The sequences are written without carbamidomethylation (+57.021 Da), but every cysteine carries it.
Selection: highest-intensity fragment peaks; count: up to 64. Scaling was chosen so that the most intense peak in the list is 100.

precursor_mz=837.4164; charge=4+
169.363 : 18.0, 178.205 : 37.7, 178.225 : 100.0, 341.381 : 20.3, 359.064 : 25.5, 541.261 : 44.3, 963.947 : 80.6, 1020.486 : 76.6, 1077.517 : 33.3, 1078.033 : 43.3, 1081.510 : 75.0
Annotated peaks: b10²⁺ at 541.261 | b17²⁺ at 963.947 | b18²⁺ at 1020.486 | b10 at 1081.510
Top hit: NGPDTERLPTSHTCFNVLLLPEYSSK(gg)EK - 50%; NGPDTERLPTSHTCFNVLLLPEYSSKEK(gg) - 5%
The doubt is over which residue is modified.
Measured neutral mass: 3345.636 Da

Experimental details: The sample was sourced from Homo sapiens. Sample conditions: strain: HEK293T; material: cells; genotype: mysterin RING finger and ATPase mutant (H4014N/K2426A/K2775A) overexpression; extract: K-ε-GG ubiquitin remnant peptide enrichment. Protein digestion was performed with trypsin. Which instrument and fragmentation? Orbitrap Fusion Lumos and HCD.